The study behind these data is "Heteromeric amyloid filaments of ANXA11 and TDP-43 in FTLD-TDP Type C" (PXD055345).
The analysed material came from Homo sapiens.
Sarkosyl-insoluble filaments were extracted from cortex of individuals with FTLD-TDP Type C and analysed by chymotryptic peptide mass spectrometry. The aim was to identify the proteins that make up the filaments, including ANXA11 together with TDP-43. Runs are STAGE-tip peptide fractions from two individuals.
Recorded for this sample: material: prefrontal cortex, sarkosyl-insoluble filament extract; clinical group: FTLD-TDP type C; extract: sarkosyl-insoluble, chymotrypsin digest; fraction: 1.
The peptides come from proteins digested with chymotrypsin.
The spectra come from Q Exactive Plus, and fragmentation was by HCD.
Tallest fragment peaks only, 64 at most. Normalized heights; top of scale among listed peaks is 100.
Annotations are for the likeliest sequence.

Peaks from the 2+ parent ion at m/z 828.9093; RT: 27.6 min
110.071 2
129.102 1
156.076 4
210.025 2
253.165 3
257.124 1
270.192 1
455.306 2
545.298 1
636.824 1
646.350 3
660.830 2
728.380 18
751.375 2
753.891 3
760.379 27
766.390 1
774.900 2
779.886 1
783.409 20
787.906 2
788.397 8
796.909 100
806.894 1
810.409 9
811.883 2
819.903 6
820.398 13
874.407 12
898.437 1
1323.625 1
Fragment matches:
  156.076 y1 +H
  257.124 y2 +T
  783.409 y6
  898.437 y7 +D
  270.192 b2 +IR
  874.407 b7
  636.824 b10++ +LRE
  751.375 b12++ +QT
  766.390 y6-NH3
  1323.625 y11-CH4SO
  253.165 b2-NH3
  810.409 b7-CH4SO
  796.909 precursor-CH4SO++
  819.903 precursor-H2O++
  820.398 precursor-NH3++
  110.071 imm(H)
Proposed peptide: IRVNM[+15.9949]EDLREQTH
How sure: very strong
PTMs: oxidation on M5; Elemental formula: C67H113N23O24S; Calculated monoisotopic mass: 1655.8050 Da; Intensity explained: 70%; Backbone bonds with an ion: 6 of 12; Measured neutral mass: 1655.804 Da; Specificity: one end was not made by the enzyme